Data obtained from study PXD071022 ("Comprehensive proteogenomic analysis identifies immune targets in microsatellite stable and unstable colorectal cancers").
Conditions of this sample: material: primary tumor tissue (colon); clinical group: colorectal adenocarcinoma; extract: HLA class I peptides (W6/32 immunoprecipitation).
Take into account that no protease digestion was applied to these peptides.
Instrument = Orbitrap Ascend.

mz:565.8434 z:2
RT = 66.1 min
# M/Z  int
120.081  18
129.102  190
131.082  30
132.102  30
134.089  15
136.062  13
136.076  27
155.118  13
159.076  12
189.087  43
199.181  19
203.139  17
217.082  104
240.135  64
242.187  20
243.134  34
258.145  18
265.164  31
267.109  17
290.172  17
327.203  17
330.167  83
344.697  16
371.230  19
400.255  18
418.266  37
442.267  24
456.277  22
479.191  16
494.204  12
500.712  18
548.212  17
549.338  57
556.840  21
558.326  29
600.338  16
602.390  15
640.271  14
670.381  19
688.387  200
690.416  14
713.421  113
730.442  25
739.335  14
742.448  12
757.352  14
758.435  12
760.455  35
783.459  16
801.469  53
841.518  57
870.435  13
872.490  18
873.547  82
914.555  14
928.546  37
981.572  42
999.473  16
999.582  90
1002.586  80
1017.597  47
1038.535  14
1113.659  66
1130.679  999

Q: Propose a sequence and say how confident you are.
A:
1. KELASALKSAL 99%

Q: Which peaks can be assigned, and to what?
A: y1 132.102; y2 203.139; b2-H2O 240.135; b2 258.145; y3 290.172; b3 371.230; y4-H2O 400.255; y4 418.266; b4 442.267; precursor-H2O++ 556.840; b6 600.338; y6 602.390; b7 713.421; y8-H2O 742.448; y8 760.455; b8 841.518; y9 873.547; b9 928.546; b10-H2O 981.572; b10 999.582; y10 1002.586; precursor 1130.679

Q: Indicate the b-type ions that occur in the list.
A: b2, b3, b4, b6, b7, b8, b9 and b10.